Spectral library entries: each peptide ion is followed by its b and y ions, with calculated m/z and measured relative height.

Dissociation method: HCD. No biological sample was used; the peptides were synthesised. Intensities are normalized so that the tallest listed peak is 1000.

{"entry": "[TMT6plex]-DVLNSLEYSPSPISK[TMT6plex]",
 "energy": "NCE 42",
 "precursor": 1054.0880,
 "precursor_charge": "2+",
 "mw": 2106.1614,
 "mz_array": [345.197,376.276,444.266,463.308,557.350,576.392,671.393,673.445,758.425,760.477,857.529,871.509,944.561,1000.551,1107.625,1163.615,1236.667,1250.647],
 "intensity_array": [1000,280,550,420,290,30,290,370,260,60,160,100,80,160,20,30,10,20],
 "annotation": ["b1","y1","b2","y2","b3","y3","b4","y4","b5","y5","y6","b6","y7","b7","y8","b8","y9","b9"]}

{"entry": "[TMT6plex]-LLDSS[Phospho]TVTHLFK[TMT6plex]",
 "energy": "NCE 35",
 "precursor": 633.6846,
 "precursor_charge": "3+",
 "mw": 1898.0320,
 "mz_array": [343.254,376.276,387.247,437.771,523.344,571.365,636.428,773.487,874.535],
 "intensity_array": [60,440,340,150,1000,230,600,170,60],
 "annotation": ["b1","y1","y4++","y5++","y2","b3","y3","y4","y5"]}

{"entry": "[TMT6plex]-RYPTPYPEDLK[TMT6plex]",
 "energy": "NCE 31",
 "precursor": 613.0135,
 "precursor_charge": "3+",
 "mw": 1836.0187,
 "mz_array": [374.221,376.276,415.745,422.748,489.360,504.279,545.803,552.806,604.387,617.327,674.840,731.382,733.429,747.435,830.482,993.545,1007.551,1090.598],
 "intensity_array": [140,310,720,80,510,960,40,100,380,310,940,120,250,40,1000,40,280,120],
 "annotation": ["b4++","y1","y5++","b5++","y2","b6++","y7++","b7++","y3","b8++","b9++","b10++","y4","b4","y5","y6","b6","y7"]}

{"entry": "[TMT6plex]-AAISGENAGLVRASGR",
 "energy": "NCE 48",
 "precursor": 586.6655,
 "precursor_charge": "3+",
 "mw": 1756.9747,
 "mz_array": [175.119,232.140,273.659,301.207,319.172,323.193,372.244,379.735,390.210,408.246,443.764,485.328,500.786,546.311,565.307,572.361,593.818,629.382,637.334,645.379,684.893,693.876,729.395,758.425,792.439,815.485,872.468,943.505,1000.526,1113.610,1273.661],
 "intensity_array": [370,80,30,550,130,30,1000,20,350,40,70,490,130,20,10,280,40,350,80,10,20,50,70,260,20,20,90,30,60,20,20],
 "annotation": ["y1","y2","y5++","b1","y3","y6++","b2","y7++","y4","y8++","y9++","b3","y10++","y5","y11++","b4","y12++","b5","y13++","y6","b12++","y14++","y15++","b6","b15++","y8","b7","b8","b9","b10","y13"]}

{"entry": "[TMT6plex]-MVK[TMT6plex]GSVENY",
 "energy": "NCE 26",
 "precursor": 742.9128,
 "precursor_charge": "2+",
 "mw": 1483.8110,
 "mz_array": [182.081,296.124,361.211,425.167,437.783,460.279,481.299,530.833,595.354,652.376,668.289,817.537,874.558,961.591,1025.547,1060.659,1124.615,1189.702],
 "intensity_array": [10,50,120,20,40,90,130,320,960,1000,10,50,10,30,90,60,120,60],
 "annotation": ["y1","y2","b1","y3","b4++","b2","b5++","b6++","b7++","b8++","y6","b3","b4","b5","y7","b6","y8","b7"]}

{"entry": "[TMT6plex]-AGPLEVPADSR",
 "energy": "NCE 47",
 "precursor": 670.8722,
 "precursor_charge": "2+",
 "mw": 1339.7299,
 "mz_array": [175.119,262.151,301.207,358.229,377.178,448.215,455.282,545.268,568.366,644.336,697.408,796.477,983.516,1040.537],
 "intensity_array": [350,1000,280,290,40,10,50,120,170,60,250,20,10,10],
 "annotation": ["y1","y2","b1","b2","y3","y4","b3","y5","b4","y6","b5","b6","y9","y10"]}

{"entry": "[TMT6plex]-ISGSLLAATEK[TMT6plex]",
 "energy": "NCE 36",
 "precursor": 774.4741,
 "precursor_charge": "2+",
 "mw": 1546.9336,
 "mz_array": [343.254,376.276,430.286,487.308,505.318,574.340,606.366,677.403,687.424,748.440,800.508,861.524,871.545,942.582,974.608,1043.630,1061.640,1118.662,1172.672,1205.694],
 "intensity_array": [650,1000,330,200,300,400,460,430,500,560,510,310,430,250,110,120,80,120,120,330],
 "annotation": ["b1","y1","b2","b3","y2","b4","y3","y4","b5","y5","b6","y6","b7","b8","y7","b9","y8","y9","b10","y10"]}